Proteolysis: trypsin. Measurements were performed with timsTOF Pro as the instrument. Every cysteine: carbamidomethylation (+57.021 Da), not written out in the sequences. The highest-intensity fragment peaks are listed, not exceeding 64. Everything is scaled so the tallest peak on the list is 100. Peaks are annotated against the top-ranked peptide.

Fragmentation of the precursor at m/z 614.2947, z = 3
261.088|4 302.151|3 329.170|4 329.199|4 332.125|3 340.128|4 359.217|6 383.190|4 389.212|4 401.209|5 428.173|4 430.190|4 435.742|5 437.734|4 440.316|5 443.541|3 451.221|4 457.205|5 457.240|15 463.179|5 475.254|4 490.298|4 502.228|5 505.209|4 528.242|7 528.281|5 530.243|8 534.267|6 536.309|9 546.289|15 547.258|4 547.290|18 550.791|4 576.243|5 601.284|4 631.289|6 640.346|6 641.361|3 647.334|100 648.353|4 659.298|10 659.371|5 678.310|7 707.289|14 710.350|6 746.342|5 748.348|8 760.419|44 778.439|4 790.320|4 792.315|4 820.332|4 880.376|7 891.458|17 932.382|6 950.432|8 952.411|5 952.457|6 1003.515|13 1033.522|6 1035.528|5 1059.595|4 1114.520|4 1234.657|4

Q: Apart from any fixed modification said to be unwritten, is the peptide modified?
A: No, none.

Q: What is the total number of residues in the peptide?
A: 17 residues.

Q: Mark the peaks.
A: 475.254: y4; 546.289: y5; 647.334: y6; 760.419: y7; 891.458: y8; 1033.522: y10; 332.125: b3; 576.243: b5; 707.289: b6; 950.432: b9; 457.240: y4-H2O; 528.281: y5-H2O; 790.320: b7-H2O; 261.088: ME internal; 430.190: TAEQ internal

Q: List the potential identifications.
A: AMEMIMTAAMITAEQAK
Probability correct: 99%

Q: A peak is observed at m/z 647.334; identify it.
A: It is y6 at m/z 647.334: the last 6 residues (TAEQAK), charge 1+.